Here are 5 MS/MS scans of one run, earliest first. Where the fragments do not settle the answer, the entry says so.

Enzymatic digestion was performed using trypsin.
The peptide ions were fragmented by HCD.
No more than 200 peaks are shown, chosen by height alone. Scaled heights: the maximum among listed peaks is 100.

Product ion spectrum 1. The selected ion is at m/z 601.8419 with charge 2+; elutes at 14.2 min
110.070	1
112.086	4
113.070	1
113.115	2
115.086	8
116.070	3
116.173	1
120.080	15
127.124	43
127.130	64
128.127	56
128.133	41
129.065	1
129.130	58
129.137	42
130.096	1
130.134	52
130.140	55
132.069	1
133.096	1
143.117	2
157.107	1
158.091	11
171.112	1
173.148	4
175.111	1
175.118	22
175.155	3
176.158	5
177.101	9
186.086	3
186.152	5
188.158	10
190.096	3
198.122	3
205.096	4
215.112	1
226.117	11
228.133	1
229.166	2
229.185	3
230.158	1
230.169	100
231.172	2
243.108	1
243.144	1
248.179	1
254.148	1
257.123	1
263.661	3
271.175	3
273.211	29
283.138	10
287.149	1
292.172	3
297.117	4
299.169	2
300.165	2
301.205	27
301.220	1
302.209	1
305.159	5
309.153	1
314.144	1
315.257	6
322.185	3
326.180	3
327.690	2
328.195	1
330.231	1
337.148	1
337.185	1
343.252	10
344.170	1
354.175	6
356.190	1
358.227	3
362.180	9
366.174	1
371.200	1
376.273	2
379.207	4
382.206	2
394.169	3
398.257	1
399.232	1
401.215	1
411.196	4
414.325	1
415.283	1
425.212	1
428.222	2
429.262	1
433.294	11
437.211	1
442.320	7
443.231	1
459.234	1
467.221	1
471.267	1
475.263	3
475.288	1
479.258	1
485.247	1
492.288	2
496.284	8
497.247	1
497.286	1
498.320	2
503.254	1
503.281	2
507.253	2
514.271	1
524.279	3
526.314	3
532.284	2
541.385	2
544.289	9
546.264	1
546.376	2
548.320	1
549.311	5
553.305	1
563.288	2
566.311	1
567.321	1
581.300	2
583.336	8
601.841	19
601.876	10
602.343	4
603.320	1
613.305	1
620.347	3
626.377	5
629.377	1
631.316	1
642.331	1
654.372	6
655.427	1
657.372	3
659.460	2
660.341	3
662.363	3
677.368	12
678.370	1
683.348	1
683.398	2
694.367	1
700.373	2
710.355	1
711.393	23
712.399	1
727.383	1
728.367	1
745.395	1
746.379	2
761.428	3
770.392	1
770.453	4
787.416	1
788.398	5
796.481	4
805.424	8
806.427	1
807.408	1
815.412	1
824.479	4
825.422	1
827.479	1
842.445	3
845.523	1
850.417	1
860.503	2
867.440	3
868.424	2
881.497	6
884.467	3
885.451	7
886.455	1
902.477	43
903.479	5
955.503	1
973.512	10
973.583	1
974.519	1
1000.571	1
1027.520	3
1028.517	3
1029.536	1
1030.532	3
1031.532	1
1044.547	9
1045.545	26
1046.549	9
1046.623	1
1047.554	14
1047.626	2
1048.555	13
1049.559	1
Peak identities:
ion	m/z
y1 +R	175.12
y2 +F	322.19
y3 +G	379.21
y4 +L	492.29
y5 +G	549.31
y6 +A	620.35
y7 +G	677.37
y8 +Q	805.42
y9 +P	902.48
b1 +[+229.1629]-A	301.21
b2 +P	398.26
b3 +Q	526.31
b4 +G	583.34
b5 +A	654.37
b6 +G	711.39
b7 +L	824.48
b8 +G	881.50
y1-H2O	157.11
y1-NH3	158.09
y2-NH3	305.16
y3-NH3	362.18
y4-NH3	475.26
y5-NH3	532.28
y7-NH3	660.34
y8-NH3	788.40
y9-NH3	885.45
y9-NH3^2	443.23
b4-NH3	566.31
b6-NH3	694.37
a1	273.21
a3	498.32
a5	626.38
a6	683.40
a7	796.48
prec^2	601.84
int GAG	186.09
int GLG	228.13
int QGA	257.12
int PQG	283.14
int GAGL	299.17
int QGAG	314.14
int PQGA	354.18
int PQGAG	411.20
int PQGAGL	524.28
immonium R-NH3	112.09
immonium F	120.08
intact tag	230.17
tag reporter	127.12
tag reporter	127.13
tag reporter	128.13
tag reporter	128.13
tag reporter	129.13
tag reporter	129.14
tag reporter	130.13
tag reporter	130.14
intact tag iso1	231.17
b1 iso1	302.21
prec^2 iso1	602.34
y7 iso1	678.37
b6 iso1	712.40
y8 iso1	806.43
y9-NH3 iso1	886.46
y9 iso1	903.48
First choice: [+229.1629]-APQGAGLGFR
Assignment confidence: very high
Measured neutral mass: 1201.669 Da

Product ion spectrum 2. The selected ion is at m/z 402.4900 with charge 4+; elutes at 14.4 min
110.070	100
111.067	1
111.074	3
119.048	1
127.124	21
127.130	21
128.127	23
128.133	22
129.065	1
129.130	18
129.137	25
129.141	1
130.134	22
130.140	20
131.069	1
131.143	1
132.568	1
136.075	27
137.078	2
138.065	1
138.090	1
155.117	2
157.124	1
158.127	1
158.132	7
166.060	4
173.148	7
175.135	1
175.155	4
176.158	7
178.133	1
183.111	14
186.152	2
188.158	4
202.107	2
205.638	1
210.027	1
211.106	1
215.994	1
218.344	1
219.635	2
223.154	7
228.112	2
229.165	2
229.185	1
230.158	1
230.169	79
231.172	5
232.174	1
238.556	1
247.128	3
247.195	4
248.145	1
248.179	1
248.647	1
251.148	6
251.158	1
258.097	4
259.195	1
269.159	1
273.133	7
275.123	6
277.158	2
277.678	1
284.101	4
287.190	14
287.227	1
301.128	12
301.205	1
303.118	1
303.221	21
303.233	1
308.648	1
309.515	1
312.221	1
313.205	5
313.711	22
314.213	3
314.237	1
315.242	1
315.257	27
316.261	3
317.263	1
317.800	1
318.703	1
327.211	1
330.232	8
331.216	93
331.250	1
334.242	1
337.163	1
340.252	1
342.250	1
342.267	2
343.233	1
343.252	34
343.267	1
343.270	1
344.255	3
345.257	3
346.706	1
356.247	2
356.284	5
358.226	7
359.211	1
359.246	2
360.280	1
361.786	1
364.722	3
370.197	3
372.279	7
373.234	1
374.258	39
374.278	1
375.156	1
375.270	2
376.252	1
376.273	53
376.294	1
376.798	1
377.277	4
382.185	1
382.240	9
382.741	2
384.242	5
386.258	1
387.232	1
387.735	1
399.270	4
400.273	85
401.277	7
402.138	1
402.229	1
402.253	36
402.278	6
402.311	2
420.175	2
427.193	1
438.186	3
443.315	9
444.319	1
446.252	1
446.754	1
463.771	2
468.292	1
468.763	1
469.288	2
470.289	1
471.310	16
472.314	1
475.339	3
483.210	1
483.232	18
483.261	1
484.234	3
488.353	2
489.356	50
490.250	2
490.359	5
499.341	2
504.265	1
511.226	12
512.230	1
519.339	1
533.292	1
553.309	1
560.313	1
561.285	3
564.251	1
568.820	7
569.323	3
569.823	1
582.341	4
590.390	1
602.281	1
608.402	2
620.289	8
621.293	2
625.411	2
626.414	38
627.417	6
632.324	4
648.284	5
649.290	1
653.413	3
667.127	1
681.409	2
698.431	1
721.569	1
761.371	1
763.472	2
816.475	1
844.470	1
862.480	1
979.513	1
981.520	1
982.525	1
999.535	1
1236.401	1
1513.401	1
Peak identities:
ion	m/z
y1 +K[+229.1629]	376.27
y2 +L	489.36
y3 +H	626.41
y3^2	313.71
y4 +H	763.47
y4^2	382.24
y5^2 +Y	463.77
y5^3	309.52
y7^2 +E[-18.0106]V	568.82
b1 +[+229.1629]-I	343.25
b2 +G	400.27
b3 +A	471.31
b4 +E[-18.0106]	582.34
b5 +V	681.41
b6 +Y	844.47
y1-NH3	359.25
y3-H2O	608.40
y7-NH3^2	560.31
a1	315.26
a2	372.28
a3	443.32
a5	653.41
a6	816.48
int GA	129.07
int E[-18.0106]V-CO	183.11
int E[-18.0106]V	211.11
int HL-CO	223.15
int HH-CO	247.13
int HL	251.15
int YH-CO	273.13
int HH	275.12
int YH	301.13
int YHH	438.19
int E[-18.0106]VYH	511.23
immonium H	110.07
immonium Y	136.08
intact tag	230.17
tag reporter	127.12
tag reporter	127.13
tag reporter	128.13
tag reporter	128.13
tag reporter	129.13
tag reporter	129.14
tag reporter	129.14
tag reporter	130.13
tag reporter	130.14
tag reporter	131.14
immonium H iso1	111.07
immonium Y iso1	137.08
intact tag iso1	231.17
intact tag iso2	232.17
y3^2 iso1	314.21
a1 iso1	316.26
a1 iso2	317.26
b1 iso1	344.26
y1 iso1	377.28
y4^2 iso1	382.74
b2 iso1	401.28
a3 iso1	444.32
b3 iso1	472.31
y2 iso1	490.36
int E[-18.0106]VYH iso1	512.23
y7^2 iso1	569.32
y7^2 iso2	569.82
y3 iso1	627.42
First choice: [+229.1629]-IGAE[-18.0106]VYHHLK[+229.1629]
Assignment confidence: high
Measured neutral mass: 1605.931 Da

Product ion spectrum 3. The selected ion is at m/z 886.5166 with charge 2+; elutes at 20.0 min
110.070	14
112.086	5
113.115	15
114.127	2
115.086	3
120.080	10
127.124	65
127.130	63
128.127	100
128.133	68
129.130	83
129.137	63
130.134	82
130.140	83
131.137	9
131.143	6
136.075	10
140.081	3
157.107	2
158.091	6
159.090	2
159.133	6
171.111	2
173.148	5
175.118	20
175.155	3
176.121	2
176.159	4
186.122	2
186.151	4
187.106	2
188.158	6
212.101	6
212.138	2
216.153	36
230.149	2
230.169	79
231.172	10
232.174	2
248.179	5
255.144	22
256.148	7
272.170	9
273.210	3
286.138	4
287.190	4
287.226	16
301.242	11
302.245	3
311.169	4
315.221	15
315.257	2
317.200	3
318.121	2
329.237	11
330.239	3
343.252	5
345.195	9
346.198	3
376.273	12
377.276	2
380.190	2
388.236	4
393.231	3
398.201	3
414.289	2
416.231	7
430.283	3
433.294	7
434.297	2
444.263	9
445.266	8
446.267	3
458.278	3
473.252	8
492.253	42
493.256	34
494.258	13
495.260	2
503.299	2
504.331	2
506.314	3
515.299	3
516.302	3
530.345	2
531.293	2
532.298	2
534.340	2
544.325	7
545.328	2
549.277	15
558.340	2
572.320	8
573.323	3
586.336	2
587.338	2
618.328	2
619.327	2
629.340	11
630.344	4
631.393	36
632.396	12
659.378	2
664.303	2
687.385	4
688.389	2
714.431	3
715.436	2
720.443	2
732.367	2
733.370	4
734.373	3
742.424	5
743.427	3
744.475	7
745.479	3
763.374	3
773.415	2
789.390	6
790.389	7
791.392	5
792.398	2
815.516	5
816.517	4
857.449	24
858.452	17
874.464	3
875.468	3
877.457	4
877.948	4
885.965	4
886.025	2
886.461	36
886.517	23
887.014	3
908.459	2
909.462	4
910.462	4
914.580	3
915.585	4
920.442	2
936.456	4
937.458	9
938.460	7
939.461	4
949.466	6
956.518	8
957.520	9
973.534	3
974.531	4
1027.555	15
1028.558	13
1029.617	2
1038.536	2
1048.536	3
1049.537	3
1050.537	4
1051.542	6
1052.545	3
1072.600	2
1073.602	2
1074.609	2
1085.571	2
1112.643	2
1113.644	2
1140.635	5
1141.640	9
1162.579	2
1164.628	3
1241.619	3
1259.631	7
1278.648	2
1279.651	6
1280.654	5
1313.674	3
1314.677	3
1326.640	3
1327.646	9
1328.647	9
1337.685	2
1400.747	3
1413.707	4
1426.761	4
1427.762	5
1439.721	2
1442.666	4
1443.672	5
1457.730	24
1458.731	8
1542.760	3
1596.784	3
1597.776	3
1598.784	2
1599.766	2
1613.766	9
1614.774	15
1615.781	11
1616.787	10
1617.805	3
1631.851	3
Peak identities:
ion	m/z
y1 +K[+229.1629]	376.27
y2 +G	433.29
y3 +T	534.34
y4 +P	631.39
y5 +L	744.48
y6 +A	815.52
y7 +V	914.58
b1 +[+229.1629]-G	287.19
b2 +E	416.23
b3 +G	473.25
b4 +V	572.32
b5 +G	629.34
b6 +I	742.42
b7 +D	857.45
b8 +V	956.52
b9 +A	1027.56
b10 +L	1140.64
a2	388.24
a4	544.33
a6	714.43
a10	1112.64
int EGV	286.14
intact tag	230.17
tag reporter	127.12
tag reporter	127.13
tag reporter	128.13
tag reporter	128.13
tag reporter	129.13
tag reporter	129.14
tag reporter	130.13
tag reporter	130.14
tag reporter	131.14
tag reporter	131.14
intact tag iso1	231.17
intact tag iso2	232.17
y1 iso1	377.28
y2 iso1	434.30
a4 iso1	545.33
b4 iso1	573.32
b5 iso1	630.34
y4 iso1	632.40
a6 iso1	715.44
b6 iso1	743.43
y5 iso1	745.48
y6 iso1	816.52
b7 iso1	858.45
y7 iso1	915.59
b8 iso1	957.52
b9 iso1	1028.56
a10 iso1	1113.64
b10 iso1	1141.64
First choice: [+229.1629]-GEGVGIDVALPTGK[+229.1629] via the M+1 peak
Assignment confidence: very high
Measured neutral mass: 1771.019 Da (M+1 peak)

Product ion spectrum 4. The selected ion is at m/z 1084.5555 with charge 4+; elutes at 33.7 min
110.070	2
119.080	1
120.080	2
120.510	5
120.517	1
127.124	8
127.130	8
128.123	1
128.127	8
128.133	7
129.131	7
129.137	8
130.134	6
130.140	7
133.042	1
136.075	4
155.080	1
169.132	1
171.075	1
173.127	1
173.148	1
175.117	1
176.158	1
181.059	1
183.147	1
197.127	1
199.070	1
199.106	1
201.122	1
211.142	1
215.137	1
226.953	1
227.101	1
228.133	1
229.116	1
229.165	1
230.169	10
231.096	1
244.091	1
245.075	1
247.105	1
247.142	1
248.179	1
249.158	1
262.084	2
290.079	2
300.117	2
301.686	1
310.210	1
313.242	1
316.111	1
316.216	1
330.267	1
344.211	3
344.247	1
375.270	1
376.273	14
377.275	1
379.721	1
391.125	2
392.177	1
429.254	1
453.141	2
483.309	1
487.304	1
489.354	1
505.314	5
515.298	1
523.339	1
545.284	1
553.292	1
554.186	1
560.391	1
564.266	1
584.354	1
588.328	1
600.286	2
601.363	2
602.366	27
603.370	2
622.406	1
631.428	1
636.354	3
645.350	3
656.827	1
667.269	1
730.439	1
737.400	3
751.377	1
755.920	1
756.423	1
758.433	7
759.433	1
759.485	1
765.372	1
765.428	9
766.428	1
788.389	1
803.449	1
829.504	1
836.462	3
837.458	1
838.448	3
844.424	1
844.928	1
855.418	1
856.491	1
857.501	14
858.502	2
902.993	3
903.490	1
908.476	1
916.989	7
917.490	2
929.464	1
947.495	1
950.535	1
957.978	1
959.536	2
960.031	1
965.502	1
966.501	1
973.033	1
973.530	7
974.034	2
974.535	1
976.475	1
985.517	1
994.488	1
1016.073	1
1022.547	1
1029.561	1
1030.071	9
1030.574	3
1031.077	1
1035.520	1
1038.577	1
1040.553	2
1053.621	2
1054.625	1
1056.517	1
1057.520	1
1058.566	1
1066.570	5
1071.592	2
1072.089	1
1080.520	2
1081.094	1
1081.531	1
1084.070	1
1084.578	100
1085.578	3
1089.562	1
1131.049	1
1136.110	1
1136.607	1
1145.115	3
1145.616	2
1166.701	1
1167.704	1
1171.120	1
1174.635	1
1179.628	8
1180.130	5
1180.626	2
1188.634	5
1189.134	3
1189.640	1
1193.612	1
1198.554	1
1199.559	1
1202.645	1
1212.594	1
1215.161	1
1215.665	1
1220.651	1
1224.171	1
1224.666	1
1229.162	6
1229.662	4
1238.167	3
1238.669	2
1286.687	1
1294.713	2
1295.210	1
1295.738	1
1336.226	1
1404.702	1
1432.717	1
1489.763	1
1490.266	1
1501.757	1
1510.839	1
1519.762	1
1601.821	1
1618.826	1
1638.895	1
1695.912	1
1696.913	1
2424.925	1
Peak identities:
ion	m/z
y1 +K[+229.1629]	376.27
y2 +E	505.31
y3 +P	602.37
y3^2	301.69
y4 +Y	765.43
y5 +A	836.46
y6 +E	965.50
y8 +LD	1193.61
b1 +[+229.1629]-N	344.21
b3 +PF	588.33
b4 +G	645.35
b5 +L	758.43
b6 +V	857.50
b8 +PV	1053.62
b9 +L	1166.70
b10 +E	1295.74
b12 +NT	1510.84
b13 +Q	1638.90
b14 +G	1695.91
b15^2 +H	916.99
b16^2 +L	973.53
b17^2 +I	1030.07
b19^2 +TE	1145.12
b20^2 +S	1188.63
b21^2 +V	1238.17
b22^2 +I	1294.71
b25^2 +TC[+57.0215]E	1489.76
y2-H2O	487.30
y3-H2O	584.35
y6-H2O	947.50
b15-NH3^2	908.48
b18-H2O^2	1071.59
b19-H2O^2	1136.11
b20-H2O^2	1179.63
b21-H2O^2	1229.16
b23-H2O^2	1336.23
b27-H2O^2	1618.83
a1	316.22
a5	730.44
a6	829.50
int VP-CO	169.13
int VP	197.13
int PE-CO	199.11
int LD-CO	201.12
int IT	215.14
int PE	227.10
int LD	229.12
int TE	231.10
int EN	244.09
int DE	245.08
int TC[+57.0215]	262.08
int C[+57.0215]E	290.08
int LVP	310.21
int DEA	316.11
int TC[+57.0215]E	391.13
int YLD	392.18
int C[+57.0215]EY	453.14
int PVLEN	553.29
int TC[+57.0215]EY	554.19
immonium H	110.07
immonium F	120.08
immonium C(cam)	133.04
immonium Y	136.08
intact tag	230.17
tag reporter	127.12
tag reporter	127.13
tag reporter	128.12
tag reporter	128.13
tag reporter	128.13
tag reporter	129.13
tag reporter	129.14
tag reporter	130.13
tag reporter	130.14
y1 iso1	377.28
y3 iso1	603.37
b5 iso1	759.43
y4 iso1	766.43
y5 iso1	837.46
b6 iso1	858.50
b15^2 iso1	917.49
y6 iso1	966.50
b16^2 iso1	974.03
b16^2 iso2	974.54
b17^2 iso1	1030.57
b17^2 iso2	1031.08
b8 iso1	1054.63
b18-H2O^2 iso1	1072.09
b19-H2O^2 iso1	1136.61
b19^2 iso1	1145.62
b9 iso1	1167.70
b20-H2O^2 iso1	1180.13
b20-H2O^2 iso2	1180.63
b20^2 iso1	1189.13
b20^2 iso2	1189.64
b21-H2O^2 iso1	1229.66
b21^2 iso1	1238.67
b22^2 iso1	1295.21
b25^2 iso1	1490.27
b14 iso1	1696.91
First choice: [+229.1629]-NPFGLVPVLENTQGHLITESVITC[+57.0215]EYLDEAYPEK[+229.1629] via the M+1 peak
Assignment confidence: very high
Measured neutral mass: 4334.193 Da (M+1 peak)

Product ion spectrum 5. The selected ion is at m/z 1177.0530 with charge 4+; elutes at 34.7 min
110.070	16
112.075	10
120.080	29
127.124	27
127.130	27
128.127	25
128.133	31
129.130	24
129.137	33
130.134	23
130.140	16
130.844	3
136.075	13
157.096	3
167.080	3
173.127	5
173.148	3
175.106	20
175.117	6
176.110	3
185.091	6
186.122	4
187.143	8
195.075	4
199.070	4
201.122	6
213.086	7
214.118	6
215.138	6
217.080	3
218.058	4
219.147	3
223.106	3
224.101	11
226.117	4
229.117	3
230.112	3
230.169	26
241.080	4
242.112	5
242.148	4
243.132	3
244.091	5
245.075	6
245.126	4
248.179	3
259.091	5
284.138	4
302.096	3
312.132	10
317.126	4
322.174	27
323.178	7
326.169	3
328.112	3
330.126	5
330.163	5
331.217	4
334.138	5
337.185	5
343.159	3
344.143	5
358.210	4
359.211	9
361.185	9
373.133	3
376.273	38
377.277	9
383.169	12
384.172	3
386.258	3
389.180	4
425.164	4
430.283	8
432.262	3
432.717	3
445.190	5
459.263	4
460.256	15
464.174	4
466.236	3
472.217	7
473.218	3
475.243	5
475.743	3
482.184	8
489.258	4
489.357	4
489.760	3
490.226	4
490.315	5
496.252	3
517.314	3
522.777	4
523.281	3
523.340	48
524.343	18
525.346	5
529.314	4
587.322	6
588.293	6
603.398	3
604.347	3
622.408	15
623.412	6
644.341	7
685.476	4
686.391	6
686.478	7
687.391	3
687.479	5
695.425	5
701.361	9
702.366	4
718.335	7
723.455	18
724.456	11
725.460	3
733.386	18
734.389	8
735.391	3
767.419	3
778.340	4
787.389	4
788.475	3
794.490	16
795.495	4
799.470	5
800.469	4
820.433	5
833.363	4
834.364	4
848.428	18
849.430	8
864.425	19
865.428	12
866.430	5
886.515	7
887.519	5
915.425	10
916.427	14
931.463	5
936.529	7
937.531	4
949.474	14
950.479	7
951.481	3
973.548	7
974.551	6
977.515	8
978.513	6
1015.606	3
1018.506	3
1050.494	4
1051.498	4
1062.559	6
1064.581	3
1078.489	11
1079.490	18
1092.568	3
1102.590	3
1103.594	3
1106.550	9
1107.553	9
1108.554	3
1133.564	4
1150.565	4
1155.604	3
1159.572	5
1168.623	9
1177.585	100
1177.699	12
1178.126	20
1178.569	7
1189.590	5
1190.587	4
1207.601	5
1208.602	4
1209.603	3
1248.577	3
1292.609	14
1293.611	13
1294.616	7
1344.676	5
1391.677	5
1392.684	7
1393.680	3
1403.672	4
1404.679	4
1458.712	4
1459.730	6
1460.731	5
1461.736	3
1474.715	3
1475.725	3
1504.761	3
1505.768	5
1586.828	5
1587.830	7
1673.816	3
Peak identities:
ion	m/z
y1 +R	175.12
y4 +ANV	459.26
y5 +Q	587.32
y6 +V	686.39
y7 +L	799.47
y8 +H	936.53
y9 +Q	1064.58
y12 +SC[+57.0215]F	1458.71
b1 +[+229.1629]-T	331.22
b3 +SV	517.31
b4 +S	604.35
b5 +E	733.39
b6 +M	864.43
b7 +L	977.52
b8 +E	1106.55
b9 +T	1207.60
y8-NH3^2	460.26
b9-H2O	1189.59
immonium H	110.07
immonium F	120.08
intact tag	230.17
tag reporter	127.12
tag reporter	127.13
tag reporter	128.13
tag reporter	128.13
tag reporter	129.13
tag reporter	129.14
tag reporter	130.13
tag reporter	130.14
y6 iso1	687.39
b5 iso1	734.39
b5 iso2	735.39
y7 iso1	800.47
b6 iso1	865.43
b6 iso2	866.43
y8 iso1	937.53
b7 iso1	978.51
b8 iso1	1107.55
b8 iso2	1108.55
b9-H2O iso1	1190.59
b9 iso1	1208.60
b9 iso2	1209.60
First choice: [+229.1629]-TSVSEMLETLSDDDFVNVASFNSNAQDVSC[+57.0215]FQHLVQANVR via the M+2 peak
Assignment confidence: moderate
Measured neutral mass: 4704.183 Da (M+2 peak)